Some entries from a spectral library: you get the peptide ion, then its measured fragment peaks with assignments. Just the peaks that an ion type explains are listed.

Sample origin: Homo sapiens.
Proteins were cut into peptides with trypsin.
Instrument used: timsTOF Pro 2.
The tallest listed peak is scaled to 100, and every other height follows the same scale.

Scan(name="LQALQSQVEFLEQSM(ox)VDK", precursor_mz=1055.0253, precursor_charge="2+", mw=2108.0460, peak_mz=[313.1840,554.3290,595.2690,641.3520,723.3270,769.4220,851.4490,852.3700,868.4820,965.4580,997.5270,1048.5300,1112.5291,1241.5620,1340.6370,1555.7271], h=[14,100,15,13,32,42,14,68,56,21,41,34,39,84,14,18], label=["b3","b5","y5","b6","y6","b7","b8-NH3","y7","b8","y8","b9","y9-CH4SO","y9","y10","y11","y13"])
Certainty: very strong